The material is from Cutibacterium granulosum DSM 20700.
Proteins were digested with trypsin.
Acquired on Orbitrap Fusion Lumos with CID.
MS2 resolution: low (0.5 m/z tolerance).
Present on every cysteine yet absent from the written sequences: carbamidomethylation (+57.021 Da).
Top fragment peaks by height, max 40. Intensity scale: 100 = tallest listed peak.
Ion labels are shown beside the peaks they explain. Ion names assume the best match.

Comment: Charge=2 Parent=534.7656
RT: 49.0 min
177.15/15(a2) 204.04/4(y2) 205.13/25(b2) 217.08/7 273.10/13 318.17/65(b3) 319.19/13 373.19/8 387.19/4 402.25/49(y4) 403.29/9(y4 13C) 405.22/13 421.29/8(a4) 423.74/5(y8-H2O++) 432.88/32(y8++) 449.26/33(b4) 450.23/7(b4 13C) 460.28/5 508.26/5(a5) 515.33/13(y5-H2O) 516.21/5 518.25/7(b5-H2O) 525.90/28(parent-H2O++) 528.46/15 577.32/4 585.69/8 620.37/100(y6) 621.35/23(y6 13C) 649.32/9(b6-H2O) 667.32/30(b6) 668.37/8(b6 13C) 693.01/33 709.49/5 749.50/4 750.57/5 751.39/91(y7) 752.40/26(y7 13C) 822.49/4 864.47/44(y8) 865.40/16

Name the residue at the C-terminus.
That is lysine (K).

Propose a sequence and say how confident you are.
GFLMSMPTGK
Estimated confidence: 0.99

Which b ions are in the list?
b2, b3, b4 and b6.

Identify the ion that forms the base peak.
m/z 620.37 is y6: the last 6 residues (SMPTGK), charge 1+.